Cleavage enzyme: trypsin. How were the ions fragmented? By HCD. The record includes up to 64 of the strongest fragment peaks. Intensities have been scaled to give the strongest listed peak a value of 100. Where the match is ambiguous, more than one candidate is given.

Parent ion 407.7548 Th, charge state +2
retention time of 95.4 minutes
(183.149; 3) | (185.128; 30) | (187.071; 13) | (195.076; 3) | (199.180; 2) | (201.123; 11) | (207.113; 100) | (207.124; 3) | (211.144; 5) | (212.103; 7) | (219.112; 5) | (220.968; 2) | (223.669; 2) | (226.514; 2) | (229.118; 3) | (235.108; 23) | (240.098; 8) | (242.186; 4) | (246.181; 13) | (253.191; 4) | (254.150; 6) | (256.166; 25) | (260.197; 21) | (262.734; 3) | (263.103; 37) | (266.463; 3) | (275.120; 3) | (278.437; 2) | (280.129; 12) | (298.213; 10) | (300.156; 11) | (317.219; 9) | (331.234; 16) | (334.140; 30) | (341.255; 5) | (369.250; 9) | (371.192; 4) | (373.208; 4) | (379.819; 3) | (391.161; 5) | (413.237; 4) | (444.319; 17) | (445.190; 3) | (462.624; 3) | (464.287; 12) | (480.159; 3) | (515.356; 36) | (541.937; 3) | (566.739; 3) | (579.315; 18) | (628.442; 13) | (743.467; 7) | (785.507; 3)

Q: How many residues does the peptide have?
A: Number of residues: 8.

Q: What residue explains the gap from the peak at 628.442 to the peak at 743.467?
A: They sit 115.025 apart, and that matches aspartate (D) (residue mass 115.027).

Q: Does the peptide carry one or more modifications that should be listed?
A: Modifications to report: none.

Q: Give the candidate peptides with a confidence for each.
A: ADIALALK, confident

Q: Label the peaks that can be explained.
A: y5 (515.356), internal ALA (256.166), y2 (260.197), y4 (444.319), y3 (331.234), y6 (628.442), b2 (187.071), b3 (300.156), internal IAL (298.213), internal IALA (369.250), y7 (743.467), y2-H2O (242.186), b4 (371.192), internal DIAL (413.237)